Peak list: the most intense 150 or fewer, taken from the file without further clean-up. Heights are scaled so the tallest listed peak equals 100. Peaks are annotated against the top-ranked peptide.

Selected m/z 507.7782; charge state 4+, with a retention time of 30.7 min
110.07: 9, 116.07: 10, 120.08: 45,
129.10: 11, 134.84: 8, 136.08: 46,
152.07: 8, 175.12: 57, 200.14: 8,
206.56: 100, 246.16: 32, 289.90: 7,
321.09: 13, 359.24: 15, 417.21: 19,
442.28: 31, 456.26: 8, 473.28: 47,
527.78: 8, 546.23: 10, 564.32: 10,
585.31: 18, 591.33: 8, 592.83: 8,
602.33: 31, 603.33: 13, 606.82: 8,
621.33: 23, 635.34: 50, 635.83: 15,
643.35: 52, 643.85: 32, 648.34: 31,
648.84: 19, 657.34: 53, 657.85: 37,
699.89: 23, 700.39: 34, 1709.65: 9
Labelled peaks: 175.12 y_1+, 657.34 b_12++, 473.28 y_4+, 657.85 b_12++ isotope, 246.16 y_2+, 602.33 y_5+, 648.34 b_12-H2O++, 648.84 b_12-H2O++ isotope, 359.24 y_3+, 603.33 y_5+ isotope, 456.26 y_4-NH3+, 606.82 b_11++
Interpretation: AEEVARRIEGTTLENLAR (prob. 0.90)
Formula: C84H146N28O30
Precursor mass error: +3.8 ppm
Share of listed intensity explained: 36%
Bonds covered: 7 of 17
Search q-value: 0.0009

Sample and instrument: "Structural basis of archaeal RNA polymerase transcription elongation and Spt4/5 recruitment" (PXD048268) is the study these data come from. Sample from Pyrococcus furiosus. Conditions of this sample: material: His-tag affinity eluate from cell lysate; genotype: His-tagged rpoD (RNA polymerase subunit D); treatment: pulldown bait: His-tagged RNA polymerase; time: 12 hours growth; medium: half-strength SME with yeast extract, peptone, pyruvate; setting: 95 °C, anaerobic. Protease used: trypsin. Instrument: Q Exactive HF.